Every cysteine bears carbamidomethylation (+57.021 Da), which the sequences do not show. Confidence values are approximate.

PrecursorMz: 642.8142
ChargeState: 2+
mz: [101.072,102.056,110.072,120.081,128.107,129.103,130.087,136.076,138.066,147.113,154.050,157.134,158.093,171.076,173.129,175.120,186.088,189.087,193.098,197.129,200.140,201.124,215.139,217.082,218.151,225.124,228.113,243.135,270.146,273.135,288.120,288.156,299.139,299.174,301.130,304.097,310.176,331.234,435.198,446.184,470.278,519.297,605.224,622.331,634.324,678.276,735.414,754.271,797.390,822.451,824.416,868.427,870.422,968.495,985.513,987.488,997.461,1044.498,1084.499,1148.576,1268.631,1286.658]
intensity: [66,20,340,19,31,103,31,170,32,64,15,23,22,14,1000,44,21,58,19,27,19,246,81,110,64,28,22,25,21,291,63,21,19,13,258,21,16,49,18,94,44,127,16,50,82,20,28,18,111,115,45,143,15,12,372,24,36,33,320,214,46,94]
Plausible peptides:
* TVSEAYDGMIAK: 90%
PTMs: none; Calculated monoisotopic mass: 1283.6068 Da; Matched intensity: 52%; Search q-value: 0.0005; Observed mass: 1283.614 Da; Cleavage: one end was not made by the enzyme
What each peak is:
147.113	y1 +K
218.151	y2 +A
331.234	y3 +I
519.297	y5 +GM
634.324	y6 +D
797.390	y7 +Y
868.427	y8 +A
997.461	y9 +E
1084.499	y10 +S
201.124	b2 +TV
288.156	b3 +S
129.103	y1-H2O
130.087	y1-NH3
200.140	y2-H2O
270.146	b3-H2O
173.129	a2
189.087	internal SE-CO
217.082	internal SE
288.120	internal SEA
304.097	internal DGM
102.056	imm(E)
136.076	imm(Y)

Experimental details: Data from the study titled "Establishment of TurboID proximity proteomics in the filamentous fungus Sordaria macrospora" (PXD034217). The sample material stems from Sordaria macrospora. The sample: material: mycelium; medium: Sordaria Westergaard's medium with 50 nM biotin and 40 mg/L arginine; time: 4 days growth; treatment: biotin boost 10 µM, 30 min; extract: biotin affinity purification (Strep-Tactin). Protease for the digest: trypsin. Which instrument? Q Exactive HF. Fragment peaks have been charge-reduced to 1+ wherever their charge could be determined.